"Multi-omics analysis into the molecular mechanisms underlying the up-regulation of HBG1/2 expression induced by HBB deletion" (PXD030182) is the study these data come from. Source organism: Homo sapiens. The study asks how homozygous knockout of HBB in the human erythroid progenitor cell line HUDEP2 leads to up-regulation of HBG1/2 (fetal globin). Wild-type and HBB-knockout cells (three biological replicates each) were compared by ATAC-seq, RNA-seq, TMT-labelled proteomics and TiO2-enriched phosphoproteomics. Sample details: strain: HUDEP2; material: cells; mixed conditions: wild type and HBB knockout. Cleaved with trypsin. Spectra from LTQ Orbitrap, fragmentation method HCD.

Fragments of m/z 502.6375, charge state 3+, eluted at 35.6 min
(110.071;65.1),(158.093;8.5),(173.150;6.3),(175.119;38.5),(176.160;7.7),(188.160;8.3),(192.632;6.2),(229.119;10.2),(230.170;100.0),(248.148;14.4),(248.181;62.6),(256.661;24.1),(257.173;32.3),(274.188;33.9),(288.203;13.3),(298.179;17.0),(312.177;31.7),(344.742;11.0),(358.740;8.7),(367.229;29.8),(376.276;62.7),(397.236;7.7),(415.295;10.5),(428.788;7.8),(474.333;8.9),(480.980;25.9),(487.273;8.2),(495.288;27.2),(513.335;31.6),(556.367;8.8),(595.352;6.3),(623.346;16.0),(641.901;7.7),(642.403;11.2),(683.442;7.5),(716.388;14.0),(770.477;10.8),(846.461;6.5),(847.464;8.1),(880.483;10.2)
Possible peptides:
* (tmt)-HQQLSGLHK(tmt): 0.99
Chemical formula: C61[13C]8H114N18[15N]2O17
Calculated monoisotopic mass: 1504.8880 Da
Mass error: +1.8 ppm
Explained intensity: 54%
Bonds covered: 8 of 8
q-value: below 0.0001
Protein: RNA-binding protein 10 (RBM10, P98175)
Residues: 777-785
Organism: Homo sapiens
Stretches of unproven order: none
Peak identities:
(110.071;65.1) immonium H,(158.093;8.5) unassigned,(173.150;6.3) unassigned,(175.119;38.5) unassigned,(176.160;7.7) unassigned,(188.160;8.3) unassigned,(192.632;6.2) unassigned,(229.119;10.2) unassigned,(230.170;100.0) cleaved tag,(248.148;14.4) b2^2+,(248.181;62.6) unassigned,(256.661;24.1) unassigned,(257.173;32.3) y2^2+,(274.188;33.9) unassigned,(288.203;13.3) unassigned,(298.179;17.0) unassigned,(312.177;31.7) b3^2+,(344.742;11.0) unassigned,(358.740;8.7) unassigned,(367.229;29.8) b1,(376.276;62.7) y1,(397.236;7.7) unassigned,(415.295;10.5) unassigned,(428.788;7.8) unassigned,(474.333;8.9) unassigned,(480.980;25.9) unassigned,(487.273;8.2) unassigned,(495.288;27.2) b2,(513.335;31.6) y2,(556.367;8.8) unassigned,(595.352;6.3) a3,(623.346;16.0) b3,(641.901;7.7) unassigned,(642.403;11.2) unassigned,(683.442;7.5) y4,(716.388;14.0) unassigned,(770.477;10.8) y5,(846.461;6.5) unassigned,(847.464;8.1) unassigned,(880.483;10.2) b6